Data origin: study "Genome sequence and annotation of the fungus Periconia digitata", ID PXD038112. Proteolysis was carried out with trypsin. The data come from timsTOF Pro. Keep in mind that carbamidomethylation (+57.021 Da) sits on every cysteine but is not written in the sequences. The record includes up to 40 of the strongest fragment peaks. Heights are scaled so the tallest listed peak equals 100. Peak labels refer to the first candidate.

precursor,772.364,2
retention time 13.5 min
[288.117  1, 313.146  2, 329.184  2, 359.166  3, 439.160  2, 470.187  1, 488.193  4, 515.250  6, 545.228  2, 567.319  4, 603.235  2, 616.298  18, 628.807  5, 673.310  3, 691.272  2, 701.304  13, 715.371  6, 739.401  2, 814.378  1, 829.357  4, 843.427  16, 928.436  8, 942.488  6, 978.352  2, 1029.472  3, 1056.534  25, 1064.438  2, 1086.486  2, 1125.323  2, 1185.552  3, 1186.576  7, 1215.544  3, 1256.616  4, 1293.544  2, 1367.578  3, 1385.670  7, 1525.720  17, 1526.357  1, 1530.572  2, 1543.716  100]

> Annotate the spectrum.
288.117 (b3) | 329.184 (y3) | 470.187 (b5-H2O) | 488.193 (b5) | 515.250 (y5) | 545.228 (b6) | 616.298 (y6) | 628.807 (y13++) | 673.310 (a8) | 701.304 (b8) | 715.371 (y7) | 829.357 (b9) | 843.427 (y8) | 928.436 (b10) | 942.488 (y9) | 1029.472 (b11) | 1056.534 (y11) | 1086.486 (b12) | 1185.552 (y12) | 1215.544 (b13) | 1256.616 (y13) | 1385.670 (y14) | 1543.716 (parent)

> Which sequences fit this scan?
{"SAEAEGGVQVTGEGPR": 0.99}

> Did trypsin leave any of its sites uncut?
No site was missed.

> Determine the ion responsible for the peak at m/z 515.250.
m/z 515.250 is y5: the last 5 residues (GEGPR), charge 1+.

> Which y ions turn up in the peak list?
y3, y5, y6, y7, y8, y9, y11, y12, y13 and y14.

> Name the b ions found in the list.
b3, b5, b6, b8, b9, b10, b11, b12 and b13.